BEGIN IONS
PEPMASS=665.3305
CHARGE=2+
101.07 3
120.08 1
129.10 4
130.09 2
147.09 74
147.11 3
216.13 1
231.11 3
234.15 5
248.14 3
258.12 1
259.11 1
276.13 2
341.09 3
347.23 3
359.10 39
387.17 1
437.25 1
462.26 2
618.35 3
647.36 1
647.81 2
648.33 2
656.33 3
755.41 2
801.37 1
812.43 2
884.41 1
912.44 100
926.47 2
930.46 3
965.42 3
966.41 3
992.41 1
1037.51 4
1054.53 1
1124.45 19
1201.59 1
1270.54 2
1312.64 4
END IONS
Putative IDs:
- QFQNGHGVDLSK, probability 99%
Modifications: none
Bonds covered: 10 of 11
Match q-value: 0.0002
Protein's organism: Streptomyces rimosus
Measured neutral mass: 1328.646 Da
Order not fixed by the main ion series: G7-V8
Identified fragments:
101.07 → a1
120.08 → immonium F
129.10 → y1-H2O
130.09 → y1-NH3
147.11 → y1
216.13 → y2-H2O
234.15 → y2
248.14 → a2
258.12 → b2-H2O
259.11 → b2-NH3
276.13 → b2
347.23 → y3
387.17 → b3-NH3
462.26 → y4
618.35 → y6
656.33 → precursor-H2O++
755.41 → y7
812.43 → y8
926.47 → y9
965.42 → b9-H2O
966.41 → b9-NH3
1037.51 → y10-NH3
1054.53 → y10
1201.59 → y11

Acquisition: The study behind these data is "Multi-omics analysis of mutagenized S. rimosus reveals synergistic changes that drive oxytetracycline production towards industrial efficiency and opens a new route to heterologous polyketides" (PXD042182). Species sampled: Streptomyces rimosus subsp. rimosus. Sample details: material: cells. The proteins underwent trypsin digestion. Analysis was carried out on Q Exactive HF. Multiply charged fragments may be listed at their singly charged m/z, since the data were charge-deconvoluted.